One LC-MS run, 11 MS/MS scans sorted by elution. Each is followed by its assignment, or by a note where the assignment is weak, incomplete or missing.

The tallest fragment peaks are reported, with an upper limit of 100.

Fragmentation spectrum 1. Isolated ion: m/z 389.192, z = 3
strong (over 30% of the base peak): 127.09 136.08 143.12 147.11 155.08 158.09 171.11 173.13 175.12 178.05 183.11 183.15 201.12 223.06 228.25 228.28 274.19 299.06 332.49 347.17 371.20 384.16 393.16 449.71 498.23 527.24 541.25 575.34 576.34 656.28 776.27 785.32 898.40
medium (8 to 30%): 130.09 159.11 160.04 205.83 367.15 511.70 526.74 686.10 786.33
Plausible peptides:
- LGPLEDH[+57.0215]GDR (prob. 75%)
Assigned peaks: y1 = 175.12; y3 = 347.17; y4 = 541.25; y5 = 656.28; y6 = 785.32; y6^2 = 393.16; y7 = 898.40; y7^2 = 449.71; y8^2 = 498.23; y8^3 = 332.49; y9^2 = 526.74; b2 = 171.11; y1-NH3 = 158.09; y6-H2O^2 = 384.16; a2 = 143.12; internal GP-CO = 127.09; internal GP = 155.08

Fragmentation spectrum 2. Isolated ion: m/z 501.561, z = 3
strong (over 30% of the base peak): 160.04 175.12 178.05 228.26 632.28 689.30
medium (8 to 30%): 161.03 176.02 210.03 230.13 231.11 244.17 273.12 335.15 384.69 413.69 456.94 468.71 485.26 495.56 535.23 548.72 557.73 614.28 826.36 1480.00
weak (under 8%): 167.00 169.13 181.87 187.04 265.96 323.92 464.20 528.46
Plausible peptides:
- QFLC[+57.0215]QHGPAEC[+57.0215]R (prob. 99%)
Calculated monoisotopic mass: 1501.6555 Da
Backbone bonds with an ion: 9 of 11
Residues whose order the peaks leave open: Q1-F2, C4-Q5
Assigned peaks: y1 = 175.12; y2 = 335.15; y3 = 464.20; y4 = 535.23; y5 = 632.28; y6 = 689.30; y7 = 826.36; y7^2 = 413.69; y9^2 = 557.73; y10^2 = 614.28; y8-H2O^2 = 468.71; y9-H2O^2 = 548.72; parent-H2O^3 = 495.56

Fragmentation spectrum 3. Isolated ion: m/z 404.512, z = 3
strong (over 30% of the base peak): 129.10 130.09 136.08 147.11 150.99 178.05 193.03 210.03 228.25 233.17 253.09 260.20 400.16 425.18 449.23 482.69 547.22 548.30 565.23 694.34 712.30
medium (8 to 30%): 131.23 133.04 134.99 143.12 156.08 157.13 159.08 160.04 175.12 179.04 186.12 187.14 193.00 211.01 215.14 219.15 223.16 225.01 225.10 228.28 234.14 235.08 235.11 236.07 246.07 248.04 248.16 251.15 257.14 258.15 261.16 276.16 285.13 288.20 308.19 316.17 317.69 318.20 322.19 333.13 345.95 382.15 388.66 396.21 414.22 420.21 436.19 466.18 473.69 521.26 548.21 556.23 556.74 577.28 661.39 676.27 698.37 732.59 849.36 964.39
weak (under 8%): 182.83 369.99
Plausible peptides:
- VFDHFEC[+57.0215]EK selected as M+1 (prob. 99%)
Calculated monoisotopic mass: 1209.5125 Da
Backbone bonds with an ion: 7 of 8
Residues whose order the peaks leave open: C7-E8
Assigned peaks: y1 = 147.11; y3 = 436.19; y4 = 565.23; y5 = 712.30; y6 = 849.36; y6^2 = 425.18; y7^2 = 482.69; y8^2 = 556.23; y1-H2O = 129.10; y1-NH3 = 130.09; y2-H2O = 258.15; y4-H2O = 547.22; y7-H2O^2 = 473.69; a2 = 219.15; internal FDH = 400.16; imm C(cam) = 133.04

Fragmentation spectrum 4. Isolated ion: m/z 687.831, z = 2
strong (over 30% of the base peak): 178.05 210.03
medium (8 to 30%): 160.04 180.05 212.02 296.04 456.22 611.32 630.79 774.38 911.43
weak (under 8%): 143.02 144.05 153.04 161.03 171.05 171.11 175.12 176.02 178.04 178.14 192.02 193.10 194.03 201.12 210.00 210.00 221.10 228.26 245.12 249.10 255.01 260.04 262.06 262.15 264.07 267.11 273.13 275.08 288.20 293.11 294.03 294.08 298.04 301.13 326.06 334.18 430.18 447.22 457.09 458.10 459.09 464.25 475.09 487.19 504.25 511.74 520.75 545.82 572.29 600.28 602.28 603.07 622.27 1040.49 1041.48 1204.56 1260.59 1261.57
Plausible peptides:
- IGYEHYFTTSR selected as M+1 (prob. 99%)
Calculated monoisotopic mass: 1372.6412 Da
Backbone bonds with an ion: 9 of 10
Residues whose order the peaks leave open: none
Assigned peaks: y1 = 175.12; y2 = 262.15; y4 = 464.25; y5 = 611.32; y6 = 774.38; y7 = 911.43; y7^2 = 456.22; y8 = 1040.49; y8^2 = 520.75; y9^2 = 602.28; y10 = 1260.59; y10^2 = 630.79; b2 = 171.11; b3 = 334.18; b5 = 600.28; y2-NH3 = 245.12; y4-NH3 = 447.22; y8-H2O^2 = 511.74; y10-NH3^2 = 622.27; a5 = 572.29; internal YEH = 430.18; internal GYEH = 487.19

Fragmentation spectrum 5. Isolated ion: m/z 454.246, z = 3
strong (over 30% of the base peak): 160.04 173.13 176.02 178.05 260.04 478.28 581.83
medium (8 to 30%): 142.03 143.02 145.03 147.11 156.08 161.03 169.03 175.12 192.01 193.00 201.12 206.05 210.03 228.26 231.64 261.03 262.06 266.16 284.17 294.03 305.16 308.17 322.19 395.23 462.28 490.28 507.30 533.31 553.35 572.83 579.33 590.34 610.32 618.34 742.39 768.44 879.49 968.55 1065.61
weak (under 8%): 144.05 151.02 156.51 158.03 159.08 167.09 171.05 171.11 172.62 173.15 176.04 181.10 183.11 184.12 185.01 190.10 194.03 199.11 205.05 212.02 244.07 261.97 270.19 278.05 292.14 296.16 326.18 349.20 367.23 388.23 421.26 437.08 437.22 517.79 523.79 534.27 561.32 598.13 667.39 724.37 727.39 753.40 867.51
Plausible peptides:
- LRGYQYTGVFR selected as M+1 (prob. 90%)
Calculated monoisotopic mass: 1358.7095 Da
Backbone bonds with an ion: 8 of 10
Residues whose order the peaks leave open: L1-R2, G3-Y4
Assigned peaks: y1 = 175.12; y2 = 322.19; y3 = 421.26; y4 = 478.28; y5 = 579.33; y6 = 742.39; b2 = 270.19; b4 = 490.28; b5 = 618.34; y2-NH3 = 305.16; y5-H2O = 561.32; y6-H2O = 724.37; a4 = 462.28; a5 = 590.34

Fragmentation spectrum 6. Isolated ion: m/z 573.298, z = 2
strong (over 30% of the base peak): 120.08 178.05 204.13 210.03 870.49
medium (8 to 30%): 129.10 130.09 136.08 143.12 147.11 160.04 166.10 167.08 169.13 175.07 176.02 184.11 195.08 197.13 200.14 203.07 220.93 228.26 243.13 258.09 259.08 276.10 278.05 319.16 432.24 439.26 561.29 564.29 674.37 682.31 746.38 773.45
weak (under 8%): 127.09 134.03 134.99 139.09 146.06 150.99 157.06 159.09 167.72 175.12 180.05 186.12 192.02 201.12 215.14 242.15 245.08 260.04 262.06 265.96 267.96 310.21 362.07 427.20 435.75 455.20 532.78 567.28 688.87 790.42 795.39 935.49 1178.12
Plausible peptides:
- QM[+15.9949]PVLEIDGK (prob. 99%)
Calculated monoisotopic mass: 1144.5798 Da
Backbone bonds with an ion: 8 of 9
Residues whose order the peaks leave open: Q1-M2
Assigned peaks: y1 = 147.11; y2 = 204.13; y3 = 319.16; y4 = 432.24; y5 = 561.29; y6 = 674.37; y7 = 773.45; y8 = 870.49; y8^2 = 435.75; b2 = 276.10; y1-H2O = 129.10; y1-NH3 = 130.09; y2-H2O = 186.12; b2-H2O = 258.09; b2-NH3 = 259.08; b4-NH3 = 455.20; b9-CH4SO = 935.49; parent-H2O^2 = 564.29; internal PVL = 310.21; internal PVLE = 439.26

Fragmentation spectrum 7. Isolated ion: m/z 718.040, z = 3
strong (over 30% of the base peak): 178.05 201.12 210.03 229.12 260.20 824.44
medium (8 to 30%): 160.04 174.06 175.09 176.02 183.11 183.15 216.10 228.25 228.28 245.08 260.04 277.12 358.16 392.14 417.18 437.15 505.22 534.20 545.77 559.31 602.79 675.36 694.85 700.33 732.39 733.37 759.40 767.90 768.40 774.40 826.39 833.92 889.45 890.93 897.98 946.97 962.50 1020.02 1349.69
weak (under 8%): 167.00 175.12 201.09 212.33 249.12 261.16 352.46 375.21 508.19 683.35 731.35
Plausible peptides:
- LDEFLANPETH[+57.0215]RIPSDLK (prob. 60%)
- LDEFLANPE[+57.0215]THRIPSDLK (prob. 10%)
Too few site-determining ions to place the modification firmly.
Assigned peaks for the leading candidate: y2 = 260.20; y5 = 559.31; y11^2 = 675.36; y12^2 = 732.39; y13^2 = 767.90; y14^2 = 824.44; y15^2 = 897.98; y16^2 = 962.50; y17^2 = 1020.02; b2 = 229.12; b3 = 358.16; b4 = 505.22; b15^2 = 889.45; b16^2 = 946.97; y13-NH3^2 = 759.40; a2 = 201.12; internal DEF = 392.14; y13^2+i = 768.40

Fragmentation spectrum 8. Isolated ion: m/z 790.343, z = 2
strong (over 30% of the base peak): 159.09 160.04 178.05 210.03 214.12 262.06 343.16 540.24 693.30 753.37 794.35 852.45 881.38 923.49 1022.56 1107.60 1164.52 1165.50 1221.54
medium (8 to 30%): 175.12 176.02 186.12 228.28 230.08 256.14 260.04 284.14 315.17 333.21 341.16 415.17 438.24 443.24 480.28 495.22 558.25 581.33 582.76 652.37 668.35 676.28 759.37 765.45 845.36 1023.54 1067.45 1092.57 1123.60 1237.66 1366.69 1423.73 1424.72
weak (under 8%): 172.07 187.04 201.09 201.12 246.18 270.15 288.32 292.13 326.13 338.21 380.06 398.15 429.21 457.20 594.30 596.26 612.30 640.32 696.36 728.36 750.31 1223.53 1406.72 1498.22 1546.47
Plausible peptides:
- GNWGPWSTPSSC[+57.0215]SR selected as M+1 (prob. 99%)
Calculated monoisotopic mass: 1577.6681 Da
Backbone bonds with an ion: 8 of 13
Residues whose order the peaks leave open: G1-N2, P9-S13
Assigned peaks: y1 = 175.12; y6 = 693.30; y7 = 794.35; y8 = 881.38; y9 = 1067.45; y10 = 1164.52; y10^2 = 582.76; y11 = 1221.54; b2 = 172.07; b4 = 415.17; y6-NH3 = 676.28; b4-NH3 = 398.15; internal WGP = 341.16; imm W = 159.09

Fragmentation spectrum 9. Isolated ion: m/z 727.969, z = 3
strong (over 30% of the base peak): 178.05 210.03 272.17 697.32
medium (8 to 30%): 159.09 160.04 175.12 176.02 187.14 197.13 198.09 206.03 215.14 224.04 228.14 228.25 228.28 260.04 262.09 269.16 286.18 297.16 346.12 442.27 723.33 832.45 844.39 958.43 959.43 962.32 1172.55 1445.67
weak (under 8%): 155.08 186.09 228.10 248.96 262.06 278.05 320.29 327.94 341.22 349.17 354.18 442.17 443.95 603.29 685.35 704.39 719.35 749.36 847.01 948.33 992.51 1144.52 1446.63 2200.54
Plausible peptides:
- TC[+57.0215]GQC[+57.0215]EPGFWNFPHC[+57.0215]QR selected as M+1 (prob. 90%)
Calculated monoisotopic mass: 2179.8775 Da
Backbone bonds with an ion: 7 of 16
Residues whose order the peaks leave open: T1-C2, G3-E6, P7-F9, P13-Q16
Assigned peaks: y1 = 175.12; y5 = 697.32; y5^2 = 349.17; y6 = 844.39; y7 = 958.43; y8 = 1144.52; y11 = 1445.67; y11^2 = 723.33; b2 = 262.09; imm W = 159.09; y7+i = 959.43

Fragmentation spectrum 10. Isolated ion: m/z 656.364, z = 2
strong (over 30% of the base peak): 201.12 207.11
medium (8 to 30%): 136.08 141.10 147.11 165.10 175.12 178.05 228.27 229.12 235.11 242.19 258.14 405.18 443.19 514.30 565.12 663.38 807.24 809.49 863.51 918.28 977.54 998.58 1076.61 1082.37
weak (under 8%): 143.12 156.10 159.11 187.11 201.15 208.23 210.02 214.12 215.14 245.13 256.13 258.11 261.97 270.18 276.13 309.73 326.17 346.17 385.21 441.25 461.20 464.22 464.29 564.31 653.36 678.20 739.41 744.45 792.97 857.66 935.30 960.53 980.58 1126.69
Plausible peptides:
- AYVNSLVEFLR selected as M+1 (prob. 99%)
Calculated monoisotopic mass: 1309.7030 Da
Backbone bonds with an ion: 6 of 10
Residues whose order the peaks leave open: A1-Y2, S5-L6, E8-L10
Assigned peaks: y1 = 175.12; y4 = 564.31; y5 = 663.38; y7 = 863.51; y8 = 977.54; y9 = 1076.61; b2 = 235.11; y8-NH3 = 960.53; a2 = 207.11; internal YVNS = 464.22; imm Y = 136.08

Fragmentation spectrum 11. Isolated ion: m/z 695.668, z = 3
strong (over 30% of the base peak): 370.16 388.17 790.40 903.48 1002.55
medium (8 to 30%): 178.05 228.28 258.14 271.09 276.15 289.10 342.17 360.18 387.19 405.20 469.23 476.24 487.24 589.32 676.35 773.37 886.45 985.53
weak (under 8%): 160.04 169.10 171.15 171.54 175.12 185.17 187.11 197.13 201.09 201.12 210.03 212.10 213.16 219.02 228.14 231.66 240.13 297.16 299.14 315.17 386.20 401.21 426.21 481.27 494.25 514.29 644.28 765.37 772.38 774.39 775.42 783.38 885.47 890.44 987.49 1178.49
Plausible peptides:
- YYPNPTVFDPDNFLPER selected as M+1 (prob. 60%)
Assigned peaks: y1 = 175.12; y3 = 401.21; y4 = 514.29; y6 = 775.42; y7 = 890.44; y8 = 987.49; y8^2 = 494.25; y13-NH3^2 = 765.37; a2 = 299.14

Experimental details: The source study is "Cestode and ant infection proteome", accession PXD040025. The analysed material came from Temnothorax nylanderi. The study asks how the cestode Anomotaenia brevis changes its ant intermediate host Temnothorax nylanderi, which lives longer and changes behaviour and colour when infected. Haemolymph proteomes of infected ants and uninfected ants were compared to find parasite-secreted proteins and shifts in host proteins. Enzymatic digestion was performed using trypsin. Spectra were acquired by HCD fragmentation; the instrument was Q Exactive HF.